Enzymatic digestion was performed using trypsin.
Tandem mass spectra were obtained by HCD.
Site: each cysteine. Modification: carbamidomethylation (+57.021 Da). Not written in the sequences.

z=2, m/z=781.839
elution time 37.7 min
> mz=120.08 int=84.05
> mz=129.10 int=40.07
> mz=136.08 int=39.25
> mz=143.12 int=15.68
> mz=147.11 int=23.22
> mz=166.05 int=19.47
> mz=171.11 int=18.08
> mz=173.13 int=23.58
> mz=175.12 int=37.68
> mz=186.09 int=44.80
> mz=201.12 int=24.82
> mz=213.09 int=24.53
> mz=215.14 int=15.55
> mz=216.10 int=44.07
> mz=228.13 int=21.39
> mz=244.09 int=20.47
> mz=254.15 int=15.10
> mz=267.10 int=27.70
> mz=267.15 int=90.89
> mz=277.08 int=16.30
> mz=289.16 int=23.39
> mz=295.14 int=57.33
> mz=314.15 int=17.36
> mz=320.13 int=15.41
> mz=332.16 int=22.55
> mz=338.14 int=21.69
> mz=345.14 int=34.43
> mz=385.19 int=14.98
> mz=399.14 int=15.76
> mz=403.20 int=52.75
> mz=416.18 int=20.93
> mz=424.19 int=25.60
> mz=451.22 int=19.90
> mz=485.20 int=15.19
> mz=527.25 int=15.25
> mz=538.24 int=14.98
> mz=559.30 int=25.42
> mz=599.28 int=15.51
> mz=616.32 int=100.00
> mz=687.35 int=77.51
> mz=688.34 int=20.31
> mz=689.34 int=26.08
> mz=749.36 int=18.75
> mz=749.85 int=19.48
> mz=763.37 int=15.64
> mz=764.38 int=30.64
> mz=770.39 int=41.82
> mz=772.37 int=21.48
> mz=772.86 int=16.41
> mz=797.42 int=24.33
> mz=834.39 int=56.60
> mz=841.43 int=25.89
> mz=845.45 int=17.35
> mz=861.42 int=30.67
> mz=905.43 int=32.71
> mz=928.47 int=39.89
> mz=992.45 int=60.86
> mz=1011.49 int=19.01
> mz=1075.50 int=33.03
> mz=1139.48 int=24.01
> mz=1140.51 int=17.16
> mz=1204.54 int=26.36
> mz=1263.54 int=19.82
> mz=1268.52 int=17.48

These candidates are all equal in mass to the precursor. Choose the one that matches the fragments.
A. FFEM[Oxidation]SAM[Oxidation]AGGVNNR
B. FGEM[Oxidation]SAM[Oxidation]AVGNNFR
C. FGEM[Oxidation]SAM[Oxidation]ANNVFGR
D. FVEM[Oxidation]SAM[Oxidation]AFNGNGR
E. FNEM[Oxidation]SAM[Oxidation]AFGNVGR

(A)

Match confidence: high
Peak identities:
175.12: y1
289.16: y2
403.20: y3
559.30: y5
616.32: y6
687.35: y7
834.39: y8
905.43: y9
992.45: y10
1139.48: y11
1268.52: y12
295.14: b2
424.19: b3
599.28: y6-NH3
770.39: y8-CH4SO
841.43: y9-CH4SO
1075.50: y11-CH4SO
1204.54: y12-CH4SO
267.15: a2
186.09: int(AGG)
277.08: int(EM[Oxidation])
120.08: imm. F